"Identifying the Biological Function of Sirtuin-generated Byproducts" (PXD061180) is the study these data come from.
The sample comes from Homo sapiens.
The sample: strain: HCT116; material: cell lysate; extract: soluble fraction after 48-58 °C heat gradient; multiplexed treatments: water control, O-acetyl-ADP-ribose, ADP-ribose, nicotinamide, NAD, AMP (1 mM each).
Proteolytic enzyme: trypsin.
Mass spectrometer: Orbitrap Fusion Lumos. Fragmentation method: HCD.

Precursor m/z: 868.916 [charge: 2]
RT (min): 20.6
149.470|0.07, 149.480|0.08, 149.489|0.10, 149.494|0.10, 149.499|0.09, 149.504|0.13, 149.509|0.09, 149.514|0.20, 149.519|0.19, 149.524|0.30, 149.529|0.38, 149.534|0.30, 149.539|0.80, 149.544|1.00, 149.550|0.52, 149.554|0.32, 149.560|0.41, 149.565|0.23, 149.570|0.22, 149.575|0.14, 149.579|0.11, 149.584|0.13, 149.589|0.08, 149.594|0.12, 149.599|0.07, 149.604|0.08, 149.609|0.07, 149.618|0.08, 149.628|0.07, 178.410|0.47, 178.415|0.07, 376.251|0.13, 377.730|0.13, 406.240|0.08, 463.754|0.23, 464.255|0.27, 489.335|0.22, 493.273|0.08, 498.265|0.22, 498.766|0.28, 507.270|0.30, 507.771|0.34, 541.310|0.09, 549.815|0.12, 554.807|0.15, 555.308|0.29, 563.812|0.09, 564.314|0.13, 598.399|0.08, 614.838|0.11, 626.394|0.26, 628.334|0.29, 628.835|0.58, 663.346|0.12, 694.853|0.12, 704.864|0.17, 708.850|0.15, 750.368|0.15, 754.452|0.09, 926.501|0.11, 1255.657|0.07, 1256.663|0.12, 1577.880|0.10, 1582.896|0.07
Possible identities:
  (+304.21)-ALHQGDSLEC(+57.02)TAM (firm)
Elemental formula: C65[13C]7H118N18[15N]2O25S2
Monoisotopic mass: 1735.8194 Da
Matched intensity: 20%
Bonds covered: 8 of 12
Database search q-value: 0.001
From protein: Coatomer subunit epsilon (COPE, O14579)
Protein's organism: Homo sapiens
Precursor neutral mass: 1735.817 Da
Peptide ends: one end was not made by the enzyme
Stretches of unproven order: G5-D6, C10-M13
Matched peaks:
b1+ 376.251
b6++ 463.754
b2+ 489.335
b7-H2O++ 498.265
b7++ 507.270
b7++ 13C 507.771
b8-H2O++ 554.807
b8++ 563.812
a3+ 598.399
b3+ 626.394
b9++ 628.334
b4+ 754.452
b6+ 926.501
b9+ 1255.657